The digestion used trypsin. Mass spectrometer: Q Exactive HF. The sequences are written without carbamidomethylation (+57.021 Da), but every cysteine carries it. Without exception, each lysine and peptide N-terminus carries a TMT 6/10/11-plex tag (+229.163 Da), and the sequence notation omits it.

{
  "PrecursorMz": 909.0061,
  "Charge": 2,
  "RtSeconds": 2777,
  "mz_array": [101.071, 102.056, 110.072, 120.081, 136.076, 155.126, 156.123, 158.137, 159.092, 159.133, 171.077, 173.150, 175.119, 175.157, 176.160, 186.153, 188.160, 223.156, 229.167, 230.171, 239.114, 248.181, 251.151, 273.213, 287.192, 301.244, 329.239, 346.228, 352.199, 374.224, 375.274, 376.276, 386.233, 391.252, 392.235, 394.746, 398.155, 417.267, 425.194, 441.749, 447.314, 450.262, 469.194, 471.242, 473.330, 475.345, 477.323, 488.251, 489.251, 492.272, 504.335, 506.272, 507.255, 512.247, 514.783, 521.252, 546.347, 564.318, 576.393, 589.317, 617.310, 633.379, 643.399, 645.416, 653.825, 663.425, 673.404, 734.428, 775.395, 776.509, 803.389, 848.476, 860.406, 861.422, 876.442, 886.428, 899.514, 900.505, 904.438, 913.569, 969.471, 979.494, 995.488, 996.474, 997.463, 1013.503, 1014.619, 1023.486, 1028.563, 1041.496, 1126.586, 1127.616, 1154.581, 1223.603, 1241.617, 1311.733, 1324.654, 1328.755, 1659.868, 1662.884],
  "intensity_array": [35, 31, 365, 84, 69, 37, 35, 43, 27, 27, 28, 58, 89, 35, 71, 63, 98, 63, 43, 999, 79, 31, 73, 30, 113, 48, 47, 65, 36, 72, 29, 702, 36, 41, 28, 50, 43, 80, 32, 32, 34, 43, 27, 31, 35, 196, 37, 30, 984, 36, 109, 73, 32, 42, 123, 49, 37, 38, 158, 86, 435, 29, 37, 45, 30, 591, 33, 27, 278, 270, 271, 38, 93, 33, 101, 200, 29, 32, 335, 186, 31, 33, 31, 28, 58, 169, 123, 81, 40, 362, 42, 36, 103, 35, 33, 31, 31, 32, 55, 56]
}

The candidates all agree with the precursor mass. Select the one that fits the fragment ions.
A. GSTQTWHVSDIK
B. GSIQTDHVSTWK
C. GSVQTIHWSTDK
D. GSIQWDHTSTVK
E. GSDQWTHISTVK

The answer is E. Compare the matched b and y ions: 4 for A, 4 for B, 3 for C, 8 for D and 18 for E.

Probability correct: 0.99
Matched peaks: 101.071: immonium Q; 110.072: immonium H; 159.092: immonium W; 223.156: int(HI-CO); 230.171: tag ion; 239.114: int(TH); 251.151: int(HI); 287.192: b1; 346.228: a2; 352.199: int(THI); 374.224: b2; 376.276: y1; 425.194: int(WTH); 471.242: b3-H2O; 475.345: y2; 489.251: b3; 512.247: b7-H2O(2+); 521.252: b7(2+); 576.393: y3; 589.317: a4; 617.310: b4; 645.416: y4-H2O; 663.425: y4; 775.395: a5; 776.509: y5; 803.389: b5; 876.442: a6; 886.428: b6-H2O; 904.438: b6; 913.569: y6; 1013.503: a7; 1014.619: y7; 1023.486: b7-H2O; 1041.496: b7; 1126.586: a8; 1154.581: b8; 1223.603: b9-H2O; 1241.617: b9; 1311.733: y9-NH3; 1324.654: b10-H2O; 1328.755: y9